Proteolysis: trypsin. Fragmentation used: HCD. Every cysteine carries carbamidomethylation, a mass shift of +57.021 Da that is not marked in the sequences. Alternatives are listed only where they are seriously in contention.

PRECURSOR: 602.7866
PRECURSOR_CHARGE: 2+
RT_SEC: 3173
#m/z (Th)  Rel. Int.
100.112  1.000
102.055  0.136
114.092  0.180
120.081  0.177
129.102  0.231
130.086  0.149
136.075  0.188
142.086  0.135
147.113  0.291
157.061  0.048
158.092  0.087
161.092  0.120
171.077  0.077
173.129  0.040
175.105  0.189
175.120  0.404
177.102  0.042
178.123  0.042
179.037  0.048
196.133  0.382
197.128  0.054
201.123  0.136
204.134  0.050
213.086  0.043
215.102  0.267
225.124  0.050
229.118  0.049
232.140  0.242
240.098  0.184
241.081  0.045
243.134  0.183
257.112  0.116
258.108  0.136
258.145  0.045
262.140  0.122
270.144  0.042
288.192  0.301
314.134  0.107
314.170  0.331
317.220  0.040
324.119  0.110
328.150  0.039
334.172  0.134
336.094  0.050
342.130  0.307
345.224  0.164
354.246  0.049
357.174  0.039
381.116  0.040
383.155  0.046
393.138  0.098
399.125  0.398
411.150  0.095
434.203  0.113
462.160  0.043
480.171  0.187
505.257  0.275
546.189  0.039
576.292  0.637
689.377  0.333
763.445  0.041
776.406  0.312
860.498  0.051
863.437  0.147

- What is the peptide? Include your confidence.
  [-17.0265]-QETSSLACGLR
Certainty: confident, 99%

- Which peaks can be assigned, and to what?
  102.06,imm(E)
158.09,y1-17
175.12,y1
213.09,a2
241.08,b2
314.13,a3
324.12,b3-18
342.13,b3
345.22,y3
411.15,b4-18
505.26,y4
576.29,y5
689.38,y6
776.41,y7
863.44,y8

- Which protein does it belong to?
  Brefeldin A-inhibited guanine nucleotide-exchange protein 1 (ARFGEF1, Q9Y6D6), residues 1722 to 1732.

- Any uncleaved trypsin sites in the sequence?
  Missed sites: 0.

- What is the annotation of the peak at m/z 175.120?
  The ion at m/z 175.120 is y1, corresponding to the last residue (R), charge 1+.

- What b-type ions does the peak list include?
  b2 and b3.